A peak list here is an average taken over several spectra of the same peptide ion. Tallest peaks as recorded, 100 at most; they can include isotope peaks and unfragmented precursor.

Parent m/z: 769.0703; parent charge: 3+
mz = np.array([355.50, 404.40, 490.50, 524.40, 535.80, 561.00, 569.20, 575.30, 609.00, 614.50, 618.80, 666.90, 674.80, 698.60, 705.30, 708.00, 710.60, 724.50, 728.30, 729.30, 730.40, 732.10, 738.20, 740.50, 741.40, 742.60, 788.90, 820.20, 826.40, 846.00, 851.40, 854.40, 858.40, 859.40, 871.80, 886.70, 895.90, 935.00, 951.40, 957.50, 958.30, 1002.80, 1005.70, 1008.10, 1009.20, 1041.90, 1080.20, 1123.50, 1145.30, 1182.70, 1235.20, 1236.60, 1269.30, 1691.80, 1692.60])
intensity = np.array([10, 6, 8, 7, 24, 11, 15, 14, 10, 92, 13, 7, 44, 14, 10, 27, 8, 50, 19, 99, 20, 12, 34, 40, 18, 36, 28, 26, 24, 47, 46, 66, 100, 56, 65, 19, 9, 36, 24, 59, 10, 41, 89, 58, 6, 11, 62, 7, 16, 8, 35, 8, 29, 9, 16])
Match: NPLVYGIAYDELVEDPLLGSK
Match confidence: strong
PTMs: none; Intensity explained: 46%; Protein's organism: Schizosaccharomyces pombe; Residues the ladder does not order: N1-E11, P16-L17, G19-S20
Peak annotations: 404.40 -> y4, 614.50 -> y6, 729.30 -> y7, 858.40 -> y8, 957.50 -> y9, 535.80 -> y10++, 618.80 -> b11++, 674.80 -> b12++, 724.50 -> b13++, 788.90 -> b14++, 1691.80 -> b15, 951.40 -> b17++, 1008.10 -> b18++, 1080.20 -> b20++, 569.20 -> b5-H2O, 730.40 -> y7 isotope, 859.40 -> y8 isotope

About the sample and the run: The analysed material came from Schizosaccharomyces pombe. Fragmentation type: CID. The fragment scans are low resolution (about ±0.5 m/z).